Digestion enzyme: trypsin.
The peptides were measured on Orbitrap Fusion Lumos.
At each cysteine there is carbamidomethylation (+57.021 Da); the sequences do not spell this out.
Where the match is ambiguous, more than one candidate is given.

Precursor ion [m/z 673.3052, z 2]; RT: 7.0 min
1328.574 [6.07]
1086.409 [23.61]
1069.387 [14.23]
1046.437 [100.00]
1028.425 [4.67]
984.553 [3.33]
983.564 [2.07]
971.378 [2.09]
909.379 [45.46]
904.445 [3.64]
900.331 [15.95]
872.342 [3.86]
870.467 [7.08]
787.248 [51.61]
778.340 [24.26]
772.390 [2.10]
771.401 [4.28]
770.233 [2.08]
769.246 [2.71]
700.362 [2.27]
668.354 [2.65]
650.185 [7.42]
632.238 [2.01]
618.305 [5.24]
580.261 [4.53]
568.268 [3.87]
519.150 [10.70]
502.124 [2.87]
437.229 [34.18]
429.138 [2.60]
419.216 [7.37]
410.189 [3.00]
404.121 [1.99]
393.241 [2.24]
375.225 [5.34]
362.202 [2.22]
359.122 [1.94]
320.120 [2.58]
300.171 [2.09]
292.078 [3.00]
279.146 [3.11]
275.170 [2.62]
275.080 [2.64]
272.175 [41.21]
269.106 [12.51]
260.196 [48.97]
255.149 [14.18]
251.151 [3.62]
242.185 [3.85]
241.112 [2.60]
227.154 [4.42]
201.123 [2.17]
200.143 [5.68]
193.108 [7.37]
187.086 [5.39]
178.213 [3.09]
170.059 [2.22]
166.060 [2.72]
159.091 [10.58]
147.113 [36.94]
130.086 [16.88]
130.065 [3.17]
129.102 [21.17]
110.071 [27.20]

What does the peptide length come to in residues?
10 residues in total.

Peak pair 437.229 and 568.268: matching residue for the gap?
For a gap of 131.039, the match is methionine (M), with residue mass 131.040.

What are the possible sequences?
WIHMCNEDIK, secure

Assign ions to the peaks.
1046.437 [y8], 260.196 [y2], 909.379 [y7], 272.175 [a2], 147.113 [y1], 437.229 [b3], 110.071 [imm H], 778.340 [y6], 1086.409 [b8], 129.102 [y1-H2O], 130.086 [y1-NH3], 1069.387 [b8-NH3], 269.106 [internal-HM], 519.150 [internal-CNED], 159.091 [imm W], 419.216 [b3-H2O], 375.225 [y3], 618.305 [y5], 1028.425 [y8-H2O], 580.261 [y9 2+], 568.268 [b4], 242.185 [y2-H2O], 251.151 [internal-IH], 292.078 [internal-MC], 275.080 [internal-CN], 241.112 [internal-HM-CO], 429.138 [internal-HMC], 971.378 [b7], 300.171 [b2], 404.121 [internal-CNE], 359.122 [internal-NED]

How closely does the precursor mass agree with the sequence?
The theoretical m/z is 673.3050, which gives an error of +0.3 ppm.

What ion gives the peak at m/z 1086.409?
The ion at m/z 1086.409 is b8, corresponding to the first 8 residues (WIHMCNED), charge 1+.

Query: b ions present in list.
b2, b3, b4, b7 and b8.

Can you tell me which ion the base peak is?
The signal at m/z 1046.437 corresponds to y8, namely the last 8 residues (HMCNEDIK), charge 1+.